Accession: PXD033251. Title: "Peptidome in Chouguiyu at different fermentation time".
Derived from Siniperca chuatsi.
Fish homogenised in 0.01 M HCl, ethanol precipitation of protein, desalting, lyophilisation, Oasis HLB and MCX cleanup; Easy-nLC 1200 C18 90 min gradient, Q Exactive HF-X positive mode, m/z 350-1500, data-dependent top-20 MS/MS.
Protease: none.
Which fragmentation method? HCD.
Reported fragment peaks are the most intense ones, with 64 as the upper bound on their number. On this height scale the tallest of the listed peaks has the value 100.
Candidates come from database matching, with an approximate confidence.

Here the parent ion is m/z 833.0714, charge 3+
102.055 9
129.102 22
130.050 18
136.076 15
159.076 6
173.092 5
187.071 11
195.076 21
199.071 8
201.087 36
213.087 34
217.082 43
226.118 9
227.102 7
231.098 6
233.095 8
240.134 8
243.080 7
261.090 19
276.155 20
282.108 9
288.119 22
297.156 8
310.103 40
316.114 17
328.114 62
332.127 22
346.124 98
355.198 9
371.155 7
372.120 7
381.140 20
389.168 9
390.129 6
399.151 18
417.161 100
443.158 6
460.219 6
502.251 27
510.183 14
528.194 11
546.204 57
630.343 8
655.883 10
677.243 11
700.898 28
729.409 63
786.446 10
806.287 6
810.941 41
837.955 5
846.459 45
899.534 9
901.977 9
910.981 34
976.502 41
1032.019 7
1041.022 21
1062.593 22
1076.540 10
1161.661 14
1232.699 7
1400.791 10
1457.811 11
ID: [+42.0106]-STDAEMEAYGPAAVYLRKPEKE (99%)
Modified residues: acetylation on the N-terminus
Molecular formula: C109H169N27O38S
Calculated mass: 2496.1843 Da
Explained intensity: 87%
Backbone bonds with an ion: 18 of 21
Precursor neutral mass: 2496.192 Da
Fragment annotation:
* 276.16 = y2
* 502.25 = y4
* 630.34 = y5
* 786.45 = y6
* 899.53 = y7
* 1062.59 = y8
* 1161.66 = y9
* 1232.70 = y10
* 1400.79 = y12
* 700.90 = y12^2
* 1457.81 = y13
* 729.41 = y13^2
* 810.94 = y14^2
* 846.46 = y15^2
* 910.98 = y16^2
* 976.50 = y17^2
* 1041.02 = y18^2
* 1076.54 = y19^2
* 130.05 = b1
* 231.10 = b2
* 346.12 = b3
* 417.16 = b4
* 546.20 = b5
* 677.24 = b6
* 806.29 = b7
* 901.98 = y16-18^2
* 1032.02 = y18-18^2
* 213.09 = b2-18
* 328.11 = b3-18
* 399.15 = b4-18
* 528.19 = b5-18
* 102.06 = a1
* 389.17 = a4
* 159.08 = internal DA-28
* 173.09 = internal AE-28
* 187.07 = internal DA
* 199.07 = internal TD-18
* 201.09 = internal AE
* 217.08 = internal TD
* 226.12 = internal GPA
* 227.10 = internal PE
* 233.10 = internal EM-28
* 240.13 = internal PAA
* 243.08 = internal EM-18
* 261.09 = internal EM
* 288.12 = internal TDA
* 297.16 = internal GPAA
* 316.11 = internal DAE
* 332.13 = internal AEM
* 355.20 = internal KPE
* 136.08 = Y immonium